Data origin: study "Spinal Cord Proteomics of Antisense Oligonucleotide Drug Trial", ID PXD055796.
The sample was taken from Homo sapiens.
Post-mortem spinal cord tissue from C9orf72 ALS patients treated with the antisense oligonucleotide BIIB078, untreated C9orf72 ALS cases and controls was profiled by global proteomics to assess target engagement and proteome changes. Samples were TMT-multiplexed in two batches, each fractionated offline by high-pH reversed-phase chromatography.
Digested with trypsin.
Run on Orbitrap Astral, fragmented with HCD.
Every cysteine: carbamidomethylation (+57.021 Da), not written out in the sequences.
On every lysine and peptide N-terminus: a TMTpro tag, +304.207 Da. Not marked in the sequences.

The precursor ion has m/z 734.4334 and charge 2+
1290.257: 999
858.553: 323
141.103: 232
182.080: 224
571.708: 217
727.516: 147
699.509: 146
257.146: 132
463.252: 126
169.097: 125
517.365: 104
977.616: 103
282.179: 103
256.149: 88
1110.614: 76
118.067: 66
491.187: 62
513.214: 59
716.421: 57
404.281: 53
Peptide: VLPIMFPALY
Conf.: high, 99%
Also possible: none found
Intensity explained: 18% | Cleavages seen: 4 of 9 | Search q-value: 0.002 | Cleavage: one end was not made by the enzyme | Residues the ladder does not order: P3-F6, P7-L9
Marked peaks: 182.080 (y1) | 463.252 (y4) | 404.281 (b1) | 517.365 (b2) | 282.179 (internal PAL)